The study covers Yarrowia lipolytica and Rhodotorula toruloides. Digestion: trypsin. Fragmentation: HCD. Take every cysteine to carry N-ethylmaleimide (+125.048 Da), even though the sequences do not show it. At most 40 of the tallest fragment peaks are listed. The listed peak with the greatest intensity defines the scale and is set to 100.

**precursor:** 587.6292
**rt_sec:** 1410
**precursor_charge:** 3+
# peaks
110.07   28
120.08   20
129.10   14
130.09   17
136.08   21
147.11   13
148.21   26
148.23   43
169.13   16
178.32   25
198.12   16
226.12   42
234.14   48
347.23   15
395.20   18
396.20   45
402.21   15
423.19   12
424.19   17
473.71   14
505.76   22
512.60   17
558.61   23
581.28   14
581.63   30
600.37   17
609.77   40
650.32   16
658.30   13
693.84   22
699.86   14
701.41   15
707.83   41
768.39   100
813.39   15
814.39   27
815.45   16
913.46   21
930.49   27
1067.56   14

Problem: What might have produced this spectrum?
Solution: PQHVMTHDNTGPVISK
ID confidence: 99%

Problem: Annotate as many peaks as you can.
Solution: {"110.07": "immonium H", "129.10": "y1-H2O", "130.09": "y1-NH3", "147.11": "y1", "198.12": "a2", "226.12": "b2", "234.14": "y2", "347.23": "y3", "473.71": "b8++", "581.63": "precursor-H2O+++", "600.37": "y6", "609.77": "b11++", "650.32": "y12++", "658.30": "b12++", "699.86": "y13++", "701.41": "y7", "707.83": "b13++", "768.39": "y14++", "813.39": "b7-H2O", "815.45": "y8", "913.46": "y9-NH3", "930.49": "y9", "1067.56": "y10"}